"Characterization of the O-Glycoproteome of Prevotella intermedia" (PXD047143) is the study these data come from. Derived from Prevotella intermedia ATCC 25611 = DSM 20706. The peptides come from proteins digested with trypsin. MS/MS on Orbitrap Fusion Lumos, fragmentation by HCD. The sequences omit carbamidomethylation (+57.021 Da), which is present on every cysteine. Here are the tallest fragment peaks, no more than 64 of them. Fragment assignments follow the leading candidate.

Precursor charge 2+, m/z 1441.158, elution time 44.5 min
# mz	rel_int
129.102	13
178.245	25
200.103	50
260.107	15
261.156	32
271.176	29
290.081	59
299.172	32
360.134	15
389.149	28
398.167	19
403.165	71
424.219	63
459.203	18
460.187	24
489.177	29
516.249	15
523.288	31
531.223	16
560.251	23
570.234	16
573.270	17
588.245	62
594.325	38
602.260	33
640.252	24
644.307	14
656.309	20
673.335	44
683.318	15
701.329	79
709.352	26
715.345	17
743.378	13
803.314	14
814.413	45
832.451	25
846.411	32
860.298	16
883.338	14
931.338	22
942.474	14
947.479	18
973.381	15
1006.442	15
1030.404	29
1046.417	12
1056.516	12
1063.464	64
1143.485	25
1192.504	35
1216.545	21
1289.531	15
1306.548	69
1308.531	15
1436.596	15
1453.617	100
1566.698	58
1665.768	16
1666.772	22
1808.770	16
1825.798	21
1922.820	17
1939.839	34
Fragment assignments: y_2 = 261.156; y_3 = 424.219; y_4 = 523.288; y_5 = 594.325; y_6 = 709.352; y_7 = 846.411; y_8 = 1006.442; y_9 = 1063.464; y_10 = 1192.504; y_11 = 1306.548; y_12 = 1453.617; y_13 = 1566.698; y_14 = 1665.768; y_15 = 1825.798; y_16 = 1939.839; b_3 = 200.103; b_4 = 299.172; b_5 = 459.203; b_6 = 588.245; b_7 = 701.329; b_8 = 814.413; b_9 = 942.474; b_10 = 1056.516; b_11 = 1216.545; y_1-H2O = 129.102; y_11-NH3 = 1289.531; y_12-NH3 = 1436.596; y_15-NH3 = 1808.770; y_16-NH3 = 1922.820; b_6-H2O = 570.234; b_7-H2O = 683.318; a_4 = 271.176; a_6 = 560.251; a_7 = 673.335; int. VC = 260.107; int. CE = 290.081; int. VCE = 389.149; int. CEI = 403.165; int. AVCE = 460.187; int. CEIL = 516.249; y_14 13C = 1666.772
Candidates, best first:
- GAAVCEILQNCVIFNEGCHDAVYNK, probability 0.99
Mods: only the fixed ones | Calculated monoisotopic mass: 2880.2993 Da | Bond coverage: 21 of 24 | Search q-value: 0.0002 | Precursor neutral mass: 2880.301 Da